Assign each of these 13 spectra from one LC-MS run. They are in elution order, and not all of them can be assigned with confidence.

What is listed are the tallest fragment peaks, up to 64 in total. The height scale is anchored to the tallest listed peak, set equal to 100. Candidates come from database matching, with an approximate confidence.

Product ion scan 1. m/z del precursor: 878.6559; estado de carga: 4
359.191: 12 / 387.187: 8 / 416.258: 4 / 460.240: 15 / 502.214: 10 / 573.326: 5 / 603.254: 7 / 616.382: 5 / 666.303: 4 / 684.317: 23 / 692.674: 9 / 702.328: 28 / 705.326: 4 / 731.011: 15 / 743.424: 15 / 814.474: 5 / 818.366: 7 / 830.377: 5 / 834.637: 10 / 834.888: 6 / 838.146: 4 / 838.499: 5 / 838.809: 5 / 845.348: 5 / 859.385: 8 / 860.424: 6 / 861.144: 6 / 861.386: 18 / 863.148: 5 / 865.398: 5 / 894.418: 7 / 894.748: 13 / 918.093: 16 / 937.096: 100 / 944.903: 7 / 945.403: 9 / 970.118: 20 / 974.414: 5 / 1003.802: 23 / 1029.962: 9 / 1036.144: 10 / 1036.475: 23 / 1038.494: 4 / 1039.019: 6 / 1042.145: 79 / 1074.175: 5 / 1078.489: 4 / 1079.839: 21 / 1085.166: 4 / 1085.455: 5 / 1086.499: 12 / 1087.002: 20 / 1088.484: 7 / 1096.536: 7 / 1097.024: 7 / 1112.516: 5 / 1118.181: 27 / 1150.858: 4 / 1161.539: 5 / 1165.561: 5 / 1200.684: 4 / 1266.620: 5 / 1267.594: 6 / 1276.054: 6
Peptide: ASDIDTVGAVEMMDPDHVIATLDEGGHLDMDLK as its M+1 isotope
P(correct): 0.90
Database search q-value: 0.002 | Precursor neutral mass: 3510.594 Da (M+1 peak)
Peak identities: a4 (359.191), b4 (387.187), b5 (502.214), b6 (603.254), b7-H2O (684.317), y19³⁺ (692.674), b7 (702.328), y20³⁺ (731.011), y22³⁺ (818.366), b9 (830.377), y23³⁺ (861.386), y24³⁺ (894.418), y24³⁺ isotope (894.748), y25³⁺ (918.093), y26³⁺ (937.096), y27³⁺ (970.118), y28³⁺ (1003.802), y19²⁺ (1038.494), y29³⁺ (1042.145), y30³⁺ (1079.839), y20-H2O²⁺ (1087.002), y31³⁺ (1118.181), y21²⁺ (1161.539)

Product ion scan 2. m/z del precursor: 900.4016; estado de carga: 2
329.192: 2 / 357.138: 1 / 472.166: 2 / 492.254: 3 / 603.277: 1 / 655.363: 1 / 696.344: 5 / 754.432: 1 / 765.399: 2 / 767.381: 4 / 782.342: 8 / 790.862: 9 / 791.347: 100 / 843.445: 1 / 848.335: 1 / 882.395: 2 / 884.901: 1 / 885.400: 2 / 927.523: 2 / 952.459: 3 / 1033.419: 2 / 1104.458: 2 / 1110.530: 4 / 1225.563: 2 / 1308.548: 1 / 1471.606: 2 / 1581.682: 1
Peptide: AFPGSN(deam)DGTGGAAGFYGPR
P(correct): 0.85
Runners-up: another sequence or form (prob. 0.15)
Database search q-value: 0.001 | Precursor neutral mass: 1798.789 Da
Peak identities: y3 (329.192), int. PGSN(deam) (357.138), int. PGSN(deam)D (472.166), y4 (492.254), y6 (696.344), y7 (767.381), y17-H2O²⁺ (782.342), y17²⁺ (791.347), b9 (848.335), y10 (952.459), b12 (1033.419), b13 (1104.458), y12 (1110.530), y13 (1225.563), b15 (1308.548), b16 (1471.606), y17 (1581.682)

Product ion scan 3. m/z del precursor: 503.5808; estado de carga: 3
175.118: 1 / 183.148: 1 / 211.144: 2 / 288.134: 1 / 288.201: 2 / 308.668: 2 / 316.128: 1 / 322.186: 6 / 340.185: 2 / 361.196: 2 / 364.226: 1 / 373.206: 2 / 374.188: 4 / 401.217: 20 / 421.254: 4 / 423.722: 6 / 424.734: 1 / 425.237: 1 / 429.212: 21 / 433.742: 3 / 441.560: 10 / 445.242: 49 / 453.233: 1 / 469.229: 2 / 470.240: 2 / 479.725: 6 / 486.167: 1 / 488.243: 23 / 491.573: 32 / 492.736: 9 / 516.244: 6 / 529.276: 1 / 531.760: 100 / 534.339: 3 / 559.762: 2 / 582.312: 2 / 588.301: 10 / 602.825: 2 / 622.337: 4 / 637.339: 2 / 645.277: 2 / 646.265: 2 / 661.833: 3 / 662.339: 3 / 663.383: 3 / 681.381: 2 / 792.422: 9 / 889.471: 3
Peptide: Q(deam)GFLSEVMDKPEK
P(correct): 0.90
Precursor neutral mass: 1507.721 Da
Peak identities: y5²⁺ (308.668), b3-H2O (316.128), y3 (373.206), y6²⁺ (374.188), y7²⁺ (423.722), b4-H2O (429.212), y11³⁺ (441.560), y8-NH3²⁺ (479.725), y8²⁺ (488.243), b5-H2O (516.244), y9²⁺ (531.760), b10-H2O²⁺ (559.762), y10²⁺ (588.301), b6-NH3 (646.265), y11²⁺ (661.833), y11²⁺ isotope (662.339)

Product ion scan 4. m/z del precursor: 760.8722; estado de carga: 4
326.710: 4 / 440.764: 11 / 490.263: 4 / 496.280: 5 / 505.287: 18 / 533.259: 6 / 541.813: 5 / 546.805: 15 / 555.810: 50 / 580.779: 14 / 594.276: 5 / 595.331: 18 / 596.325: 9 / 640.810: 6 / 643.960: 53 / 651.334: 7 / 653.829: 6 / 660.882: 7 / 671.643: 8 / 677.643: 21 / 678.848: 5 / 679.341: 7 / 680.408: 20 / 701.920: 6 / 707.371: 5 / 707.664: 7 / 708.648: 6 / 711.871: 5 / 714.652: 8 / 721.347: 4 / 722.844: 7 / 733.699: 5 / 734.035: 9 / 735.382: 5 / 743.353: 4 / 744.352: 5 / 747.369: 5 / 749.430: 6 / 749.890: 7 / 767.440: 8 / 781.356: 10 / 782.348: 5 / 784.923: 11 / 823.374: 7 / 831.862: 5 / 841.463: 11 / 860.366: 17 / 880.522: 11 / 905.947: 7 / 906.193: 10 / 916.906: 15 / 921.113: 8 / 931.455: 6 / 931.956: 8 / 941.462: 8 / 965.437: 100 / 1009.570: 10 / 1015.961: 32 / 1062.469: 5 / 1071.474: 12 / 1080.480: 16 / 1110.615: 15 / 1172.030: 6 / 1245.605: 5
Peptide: IAREPISLETPIGEEEDSHLGDFIEDK as its M+1 isotope
P(correct): 0.90
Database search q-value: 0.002 | Precursor neutral mass: 3039.460 Da (M+1 peak)
Peak identities: b8²⁺ (440.764), b9-H2O²⁺ (496.280), b9²⁺ (505.287), b10-H2O²⁺ (546.805), b10²⁺ (555.810), y10²⁺ (580.779), b11-H2O²⁺ (595.331), y17³⁺ (643.960), y5 (651.334), b12²⁺ (660.882), y18³⁺ (677.643), b6 (680.408), b7-H2O (749.430), b7 (767.440), y7 (823.374), y14²⁺ (831.862), y15²⁺ (860.366), b8 (880.522), y16²⁺ (916.906), b17-H2O²⁺ (931.455), b17-NH3²⁺ (931.956), y17²⁺ (965.437), b9 (1009.570), y18²⁺ (1015.961), y19-H2O²⁺ (1071.474), y19²⁺ (1080.480), b10 (1110.615), y21-NH3²⁺ (1172.030)

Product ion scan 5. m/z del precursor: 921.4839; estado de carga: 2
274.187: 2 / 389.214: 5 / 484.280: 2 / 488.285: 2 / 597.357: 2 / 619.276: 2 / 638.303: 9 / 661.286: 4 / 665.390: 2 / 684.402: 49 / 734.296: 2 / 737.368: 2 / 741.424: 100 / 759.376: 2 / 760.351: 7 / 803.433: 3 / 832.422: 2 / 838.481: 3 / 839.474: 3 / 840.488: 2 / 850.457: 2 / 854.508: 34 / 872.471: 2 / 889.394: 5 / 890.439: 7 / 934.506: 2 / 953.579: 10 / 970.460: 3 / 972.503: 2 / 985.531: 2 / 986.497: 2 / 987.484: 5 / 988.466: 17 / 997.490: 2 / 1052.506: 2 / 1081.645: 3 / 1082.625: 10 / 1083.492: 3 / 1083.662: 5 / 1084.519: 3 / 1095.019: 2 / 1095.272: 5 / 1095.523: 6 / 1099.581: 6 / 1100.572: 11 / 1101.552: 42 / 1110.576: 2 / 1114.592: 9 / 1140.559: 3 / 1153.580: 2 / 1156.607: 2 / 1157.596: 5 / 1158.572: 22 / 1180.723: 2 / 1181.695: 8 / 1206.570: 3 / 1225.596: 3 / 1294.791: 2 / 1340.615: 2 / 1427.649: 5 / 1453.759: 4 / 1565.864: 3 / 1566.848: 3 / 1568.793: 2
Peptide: METGEIVQ(deam)VIGPVVDVR
P(correct): 0.99
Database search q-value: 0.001 | Precursor neutral mass: 1840.953 Da
Peak identities: y2 (274.187), y3 (389.214), y4 (488.285), b6 (661.286), y6 (684.402), y7 (741.424), b7 (760.351), y8 (854.508), b8 (889.394), y9 (953.579), b9-H2O (970.460), b9 (988.466), y10 (1082.625), b10-NH3 (1084.519), b10 (1101.552), b11-H2O (1140.559), b11 (1158.572), y11 (1181.695), y12 (1294.791), b14 (1453.759), b15 (1568.793)

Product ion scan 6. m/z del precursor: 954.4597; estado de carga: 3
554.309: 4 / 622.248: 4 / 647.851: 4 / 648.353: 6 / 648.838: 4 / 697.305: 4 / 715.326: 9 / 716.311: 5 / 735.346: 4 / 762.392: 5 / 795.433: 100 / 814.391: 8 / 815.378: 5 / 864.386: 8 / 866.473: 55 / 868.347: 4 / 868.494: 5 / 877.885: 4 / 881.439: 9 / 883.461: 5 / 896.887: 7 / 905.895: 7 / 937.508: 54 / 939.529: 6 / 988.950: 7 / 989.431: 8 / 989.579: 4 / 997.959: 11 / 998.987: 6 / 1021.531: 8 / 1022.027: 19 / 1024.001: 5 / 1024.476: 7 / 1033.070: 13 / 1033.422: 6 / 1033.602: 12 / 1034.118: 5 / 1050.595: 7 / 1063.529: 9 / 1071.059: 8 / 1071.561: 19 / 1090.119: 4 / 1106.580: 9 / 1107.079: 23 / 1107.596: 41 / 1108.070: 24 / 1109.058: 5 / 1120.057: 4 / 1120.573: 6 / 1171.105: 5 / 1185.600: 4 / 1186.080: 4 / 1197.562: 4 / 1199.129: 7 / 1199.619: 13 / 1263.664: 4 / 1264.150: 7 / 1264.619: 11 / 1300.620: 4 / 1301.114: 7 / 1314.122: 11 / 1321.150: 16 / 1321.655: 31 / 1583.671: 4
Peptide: no reliable match
Precursor neutral mass: 2860.357 Da

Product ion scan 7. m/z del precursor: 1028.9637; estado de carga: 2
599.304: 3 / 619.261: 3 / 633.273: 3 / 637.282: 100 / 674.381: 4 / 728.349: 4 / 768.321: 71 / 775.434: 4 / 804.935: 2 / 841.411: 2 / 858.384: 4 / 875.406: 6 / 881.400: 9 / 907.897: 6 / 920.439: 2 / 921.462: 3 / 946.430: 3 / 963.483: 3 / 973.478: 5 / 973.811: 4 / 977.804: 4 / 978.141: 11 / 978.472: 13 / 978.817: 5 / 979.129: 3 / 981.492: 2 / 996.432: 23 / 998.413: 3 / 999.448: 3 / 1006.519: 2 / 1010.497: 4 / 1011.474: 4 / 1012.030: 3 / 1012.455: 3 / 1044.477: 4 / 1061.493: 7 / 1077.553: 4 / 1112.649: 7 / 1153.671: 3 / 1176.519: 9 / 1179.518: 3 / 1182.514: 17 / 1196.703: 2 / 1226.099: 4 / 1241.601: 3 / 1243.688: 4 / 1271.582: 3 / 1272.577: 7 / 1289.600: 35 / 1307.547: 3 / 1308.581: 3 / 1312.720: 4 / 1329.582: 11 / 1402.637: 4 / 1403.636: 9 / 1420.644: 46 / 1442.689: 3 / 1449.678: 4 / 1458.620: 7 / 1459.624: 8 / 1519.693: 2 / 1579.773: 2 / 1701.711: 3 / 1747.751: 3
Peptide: IQ(deam)INEEFWDIMPDDYK
P(correct): 0.98
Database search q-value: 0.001 | Precursor neutral mass: 2055.913 Da
Peak identities: b5 (599.304), y5 (637.282), b6 (728.349), y6 (768.321), b7-NH3 (858.384), b7 (875.406), y7 (881.400), y14²⁺ (907.897), y8 (996.432), b8 (1061.493), b9 (1176.519), y9 (1182.514), b10-H2O (1271.582), b10-NH3 (1272.577), b10 (1289.600), y10 (1329.582), b11-H2O (1402.637), b11 (1420.644), y11 (1458.620), y11 isotope (1459.624), y13 (1701.711), b14 (1747.751)

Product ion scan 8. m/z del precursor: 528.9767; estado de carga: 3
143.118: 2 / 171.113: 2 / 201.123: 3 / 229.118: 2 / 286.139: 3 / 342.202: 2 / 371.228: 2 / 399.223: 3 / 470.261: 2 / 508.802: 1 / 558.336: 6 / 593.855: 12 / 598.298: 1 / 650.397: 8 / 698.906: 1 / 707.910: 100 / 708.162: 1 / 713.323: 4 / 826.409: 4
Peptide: GIDLAVASIIN(deam)ELKK
P(correct): 0.75
Runners-up: another sequence or form (prob. 0.25)
Precursor neutral mass: 1583.908 Da
Peak identities: a2 (143.118), b2 (171.113), int. SI (201.123), int. ID (229.118), b3 (286.139), int. IDL (342.202), a4 (371.228), b4 (399.223), b5 (470.261), y9²⁺ (508.802), y10²⁺ (558.336), y11²⁺ (593.855), y12²⁺ (650.397), y13-H2O²⁺ (698.906), y13²⁺ (707.910)

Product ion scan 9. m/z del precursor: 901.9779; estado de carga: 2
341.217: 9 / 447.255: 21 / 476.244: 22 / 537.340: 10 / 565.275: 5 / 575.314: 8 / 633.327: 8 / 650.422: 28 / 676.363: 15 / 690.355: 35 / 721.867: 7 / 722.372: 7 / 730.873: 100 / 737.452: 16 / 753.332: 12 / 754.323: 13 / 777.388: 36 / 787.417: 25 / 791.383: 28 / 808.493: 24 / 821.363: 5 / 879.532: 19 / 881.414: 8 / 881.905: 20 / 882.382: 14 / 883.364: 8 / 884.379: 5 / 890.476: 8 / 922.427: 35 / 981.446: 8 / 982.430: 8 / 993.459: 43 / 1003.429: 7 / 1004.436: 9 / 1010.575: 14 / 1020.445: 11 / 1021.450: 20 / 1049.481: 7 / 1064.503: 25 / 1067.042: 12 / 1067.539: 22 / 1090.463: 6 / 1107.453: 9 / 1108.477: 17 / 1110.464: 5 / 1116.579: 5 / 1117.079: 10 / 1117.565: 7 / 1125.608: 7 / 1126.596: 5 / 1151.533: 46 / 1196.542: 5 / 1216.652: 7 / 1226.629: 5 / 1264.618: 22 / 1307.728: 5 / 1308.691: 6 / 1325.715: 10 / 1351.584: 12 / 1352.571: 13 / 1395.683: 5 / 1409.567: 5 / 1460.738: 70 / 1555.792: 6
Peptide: LNIPVLSAAMDTVTEAR as its M+2 isotope
P(correct): 0.99
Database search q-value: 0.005 | Precursor neutral mass: 1801.941 Da (M+2 peak)
Peak identities: b3 (341.217), y4 (476.244), b5 (537.340), y5 (575.314), b6 (650.422), y6 (676.363), y14-H2O²⁺ (721.867), y14-H2O²⁺ isotope (722.372), y14²⁺ (730.873), b7 (737.452), y15²⁺ (787.417), y7 (791.383), b8 (808.493), b9 (879.532), y8 (922.427), y9 (993.459), b10 (1010.575), y10 (1064.503), b11 (1125.608), y11 (1151.533), b12 (1226.629), y12 (1264.618), b13-NH3 (1308.691), b13 (1325.715), y14 (1460.738), b15 (1555.792)

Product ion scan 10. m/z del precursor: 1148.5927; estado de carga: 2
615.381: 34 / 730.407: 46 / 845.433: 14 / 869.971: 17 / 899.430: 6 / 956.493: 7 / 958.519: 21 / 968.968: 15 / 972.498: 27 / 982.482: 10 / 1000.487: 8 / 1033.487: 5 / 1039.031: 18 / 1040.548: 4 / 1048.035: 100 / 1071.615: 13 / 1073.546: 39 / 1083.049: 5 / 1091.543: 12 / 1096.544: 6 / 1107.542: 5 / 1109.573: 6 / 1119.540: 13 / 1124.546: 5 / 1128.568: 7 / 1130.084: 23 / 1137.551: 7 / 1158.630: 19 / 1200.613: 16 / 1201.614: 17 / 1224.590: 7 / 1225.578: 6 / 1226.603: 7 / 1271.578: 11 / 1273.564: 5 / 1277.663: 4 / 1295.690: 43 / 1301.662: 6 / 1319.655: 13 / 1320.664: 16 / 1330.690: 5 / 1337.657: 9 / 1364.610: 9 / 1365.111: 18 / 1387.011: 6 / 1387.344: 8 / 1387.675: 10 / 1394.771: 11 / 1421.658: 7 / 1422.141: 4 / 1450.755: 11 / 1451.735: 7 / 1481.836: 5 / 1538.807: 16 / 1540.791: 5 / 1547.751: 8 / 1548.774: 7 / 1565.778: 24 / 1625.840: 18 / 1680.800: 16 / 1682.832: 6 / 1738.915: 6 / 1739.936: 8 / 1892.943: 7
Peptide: ISPSGDLSGSVHSLLDDLVQ(deam)VR as its M+1 isotope
P(correct): 0.70
Runners-up: another sequence or form (prob. 0.30)
Precursor neutral mass: 2295.171 Da (M+1 peak)
Peak identities: y5 (615.381), y6 (730.407), y7 (845.433), y16²⁺ (869.971), y8 (958.519), a11 (972.498), b11-H2O (982.482), b11 (1000.487), y20-H2O²⁺ (1039.031), y20²⁺ (1048.035), y9 (1071.615), y21-NH3²⁺ (1083.049), y21²⁺ (1091.543), b12-H2O (1119.540), b12 (1137.551), y10 (1158.630), b13 (1224.590), y11-H2O (1277.663), y11 (1295.690), b14-H2O (1319.655), b14-H2O isotope (1320.664), b14 (1337.657), y12 (1394.771), b15 (1450.755), y14 (1538.807), b16-H2O (1547.751), b16 (1565.778), y15 (1625.840), b17 (1680.800), y16 (1738.915), b19 (1892.943)

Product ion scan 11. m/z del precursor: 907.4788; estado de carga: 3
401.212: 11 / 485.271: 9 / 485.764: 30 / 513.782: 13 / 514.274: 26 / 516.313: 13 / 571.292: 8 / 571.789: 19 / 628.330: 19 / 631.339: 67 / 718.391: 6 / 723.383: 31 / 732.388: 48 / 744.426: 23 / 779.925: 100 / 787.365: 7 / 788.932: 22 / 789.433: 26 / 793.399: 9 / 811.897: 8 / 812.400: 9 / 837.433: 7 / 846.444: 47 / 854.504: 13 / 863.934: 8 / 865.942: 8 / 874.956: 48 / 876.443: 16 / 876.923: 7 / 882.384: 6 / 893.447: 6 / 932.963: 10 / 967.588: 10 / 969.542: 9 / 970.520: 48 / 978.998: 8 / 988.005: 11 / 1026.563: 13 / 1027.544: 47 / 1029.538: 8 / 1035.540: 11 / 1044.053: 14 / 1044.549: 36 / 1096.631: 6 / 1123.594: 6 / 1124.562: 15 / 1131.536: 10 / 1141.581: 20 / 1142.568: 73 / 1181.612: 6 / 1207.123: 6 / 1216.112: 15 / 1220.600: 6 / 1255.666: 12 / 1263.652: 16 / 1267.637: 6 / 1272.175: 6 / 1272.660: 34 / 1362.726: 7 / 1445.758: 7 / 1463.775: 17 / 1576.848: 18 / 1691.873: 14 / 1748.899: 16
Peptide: ALTAIAEALLEHETLDGPQ(deam)IDDLIR as its M+2 isotope
P(correct): 0.90
Precursor neutral mass: 2719.415 Da (M+2 peak)
Peak identities: y8²⁺ (485.764), y9²⁺ (514.274), y4 (516.313), y10²⁺ (571.789), y11²⁺ (628.330), y5 (631.339), b14-H2O²⁺ (723.383), b14²⁺ (732.388), y6 (744.426), b15-H2O²⁺ (779.925), b15²⁺ (788.932), b15²⁺ isotope (789.433), y14²⁺ (811.897), y14²⁺ isotope (812.400), b16-H2O²⁺ (837.433), b16²⁺ (846.444), b9 (854.504), b17-H2O²⁺ (865.942), b17²⁺ (874.956), y16²⁺ (932.963), b10 (967.588), y8 (970.520), b19-H2O²⁺ (978.998), b19²⁺ (988.005), y9 (1027.544), b20-H2O²⁺ (1035.540), b20²⁺ (1044.549), b11 (1096.631), y10-H2O (1124.562), y10 (1142.568), y21²⁺ (1181.612), b23-H2O²⁺ (1207.123), b23²⁺ (1216.112), y11 (1255.666), b24-H2O²⁺ (1263.652), y23²⁺ (1267.637), b24²⁺ (1272.660), b13 (1362.726), b14-H2O (1445.758), b14 (1463.775), b15 (1576.848), b16 (1691.873), b17 (1748.899)

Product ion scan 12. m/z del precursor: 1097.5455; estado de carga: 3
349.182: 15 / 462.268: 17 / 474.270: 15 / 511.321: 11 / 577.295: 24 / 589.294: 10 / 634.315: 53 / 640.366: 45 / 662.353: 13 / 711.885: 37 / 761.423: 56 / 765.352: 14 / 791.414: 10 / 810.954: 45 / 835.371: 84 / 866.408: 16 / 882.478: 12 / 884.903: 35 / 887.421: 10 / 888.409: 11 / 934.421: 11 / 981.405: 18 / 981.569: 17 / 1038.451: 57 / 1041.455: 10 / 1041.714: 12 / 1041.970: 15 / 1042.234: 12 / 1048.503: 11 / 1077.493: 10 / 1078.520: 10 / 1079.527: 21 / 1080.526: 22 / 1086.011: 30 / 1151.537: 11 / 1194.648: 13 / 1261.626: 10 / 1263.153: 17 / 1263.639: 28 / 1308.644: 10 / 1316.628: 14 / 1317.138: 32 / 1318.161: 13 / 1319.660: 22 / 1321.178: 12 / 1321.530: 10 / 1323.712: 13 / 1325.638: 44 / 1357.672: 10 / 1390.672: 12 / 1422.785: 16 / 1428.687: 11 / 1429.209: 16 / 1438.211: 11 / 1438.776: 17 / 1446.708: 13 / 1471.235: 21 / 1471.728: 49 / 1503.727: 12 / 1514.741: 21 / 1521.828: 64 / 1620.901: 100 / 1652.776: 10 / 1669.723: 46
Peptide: AGGVILEPIMNVEVVVPEEYLGDTMGDLSSR as its M+1 isotope
P(correct): 0.99
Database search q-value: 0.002 | Precursor neutral mass: 3289.615 Da (M+1 peak)
Peak identities: y3 (349.182), y4 (462.268), b6 (511.321), y5 (577.295), y6 (634.315), b7 (640.366), y7 (765.352), y15²⁺ (835.371), y8 (866.408), y16²⁺ (884.903), y10 (1038.451), y19²⁺ (1048.503), y11 (1151.537), b12 (1194.648), y24-H2O²⁺ (1316.628), y24-NH3²⁺ (1317.138), b13 (1323.712), y24²⁺ (1325.638), b14 (1422.785), y26-NH3²⁺ (1438.211), y26²⁺ (1446.708), b15 (1521.828), b16 (1620.901), y15 (1669.723)

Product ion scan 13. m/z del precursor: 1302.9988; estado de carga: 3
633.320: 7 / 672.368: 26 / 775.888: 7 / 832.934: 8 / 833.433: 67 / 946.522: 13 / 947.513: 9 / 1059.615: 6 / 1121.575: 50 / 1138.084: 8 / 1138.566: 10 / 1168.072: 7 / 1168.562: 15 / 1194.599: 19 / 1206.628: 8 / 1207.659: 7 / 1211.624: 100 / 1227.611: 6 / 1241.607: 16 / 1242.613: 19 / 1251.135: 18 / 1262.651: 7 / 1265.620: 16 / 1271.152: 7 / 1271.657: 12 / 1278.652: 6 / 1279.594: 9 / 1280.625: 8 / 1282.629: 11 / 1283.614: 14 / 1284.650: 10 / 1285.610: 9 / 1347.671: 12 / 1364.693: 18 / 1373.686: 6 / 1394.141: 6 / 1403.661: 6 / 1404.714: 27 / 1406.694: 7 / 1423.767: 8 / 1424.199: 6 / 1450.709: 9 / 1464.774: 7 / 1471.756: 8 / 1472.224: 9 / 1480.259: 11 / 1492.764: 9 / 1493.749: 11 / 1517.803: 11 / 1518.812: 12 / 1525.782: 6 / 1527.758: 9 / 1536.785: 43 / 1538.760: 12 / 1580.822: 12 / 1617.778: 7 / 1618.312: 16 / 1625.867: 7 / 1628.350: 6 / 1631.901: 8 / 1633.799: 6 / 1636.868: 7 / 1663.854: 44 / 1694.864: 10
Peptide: AIENVEGPIRDAVEGLPAEDQALIDETLISLDGSLNK as its M+2 isotope
P(correct): 0.85
Runners-up: another sequence or form (prob. 0.15)
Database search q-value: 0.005 | Precursor neutral mass: 3905.975 Da (M+2 peak)
Peak identities: y6 (633.320), b15²⁺ (775.888), y8 (833.433), y9 (946.522), y10 (1059.615), y21²⁺ (1121.575), b22²⁺ (1138.084), b11 (1194.599), y23²⁺ (1206.628), b24-NH3²⁺ (1242.613), b24²⁺ (1251.135), y24-NH3²⁺ (1262.651), y24²⁺ (1271.152), y24²⁺ isotope (1271.657), y36³⁺ (1278.652), b13-NH3 (1347.671), b13 (1364.693), y13 (1404.714), b28-NH3²⁺ (1471.756), b28²⁺ (1480.259), b14 (1493.749), y14 (1517.803), y14 isotope (1518.812), b29-H2O²⁺ (1527.758), b29²⁺ (1536.785), b31-NH3²⁺ (1628.350), b31²⁺ (1636.868), b16 (1663.854)

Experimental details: Peptides were generated by digestion with trypsin. Instrument and fragmentation method: LTQ Orbitrap Velos, CID.